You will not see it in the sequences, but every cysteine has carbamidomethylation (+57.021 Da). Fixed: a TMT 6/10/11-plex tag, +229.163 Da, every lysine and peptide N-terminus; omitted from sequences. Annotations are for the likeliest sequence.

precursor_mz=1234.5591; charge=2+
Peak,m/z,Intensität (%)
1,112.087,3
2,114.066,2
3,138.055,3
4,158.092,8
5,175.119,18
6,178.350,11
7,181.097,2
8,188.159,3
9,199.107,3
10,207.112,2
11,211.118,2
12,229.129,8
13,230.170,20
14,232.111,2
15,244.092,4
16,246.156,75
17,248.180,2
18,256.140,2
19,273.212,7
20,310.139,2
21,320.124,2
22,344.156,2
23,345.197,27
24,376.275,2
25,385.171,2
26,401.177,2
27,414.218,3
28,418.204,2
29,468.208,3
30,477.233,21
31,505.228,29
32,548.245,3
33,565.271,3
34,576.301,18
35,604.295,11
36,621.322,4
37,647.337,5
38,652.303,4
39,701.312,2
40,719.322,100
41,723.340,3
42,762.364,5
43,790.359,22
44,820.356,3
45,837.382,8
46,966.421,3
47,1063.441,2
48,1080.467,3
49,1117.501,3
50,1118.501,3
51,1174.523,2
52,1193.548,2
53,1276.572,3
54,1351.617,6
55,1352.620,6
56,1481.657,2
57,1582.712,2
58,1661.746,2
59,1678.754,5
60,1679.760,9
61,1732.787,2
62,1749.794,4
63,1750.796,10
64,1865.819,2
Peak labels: 175.12 is y1, 246.16 is y2, 418.20 is y4, 565.27 is y5, 652.30 is y6, 723.34 is y7, 837.38 is y8, 966.42 is y9, 1080.47 is y10, 1193.55 is y11, 1351.62 is y13, 1678.75 is y16, 1749.79 is y17, 345.20 is b1, 505.23 is b2, 604.30 is b3, 719.32 is b4, 790.36 is b5, 1117.50 is b8, 1174.52 is b9, 158.09 is y1-NH3, 229.13 is y2-NH3, 344.16 is y3-NH3, 401.18 is y4-NH3, 548.25 is y5-NH3, 820.36 is y8-NH3, 1063.44 is y10-NH3, 1661.75 is y16-NH3, 1732.79 is y17-NH3, 701.31 is b4-H2O, 477.23 is a2, 576.30 is a3, 762.36 is a5, 181.10 is internal-PT-H2O, 199.11 is internal-PT, 244.09 is internal-NE, 320.12 is internal-FGD, 385.17 is internal-DAPT, 112.09 is immonium R-NH3, 230.17 is tag ion, 1118.50 is b8 isotope, 1352.62 is y13 isotope, 1679.76 is y16 isotope
Candidate: DCVDAPTEGTLNENASFGDAR (secure)
Formula: C98[13C]4H159N28[15N]O40S | Monoisotopic mass: 2467.1124 Da | Mass error: -3.6 ppm | Bond coverage: 17 of 20 | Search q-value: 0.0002 | Source protein: Large neutral amino acids transporter small subunit 3 (Slc43a1, Q8BSM7) | Taxon: Mus musculus

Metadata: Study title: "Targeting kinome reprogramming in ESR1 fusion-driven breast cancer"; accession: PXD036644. Species listed for the study: Homo sapiens and Mus musculus. Sample details: material: patient-derived xenograft tumor; clinical group: ER-positive breast cancer; fraction: 04. The digestion used trypsin. Run on LTQ Orbitrap, fragmented with HCD.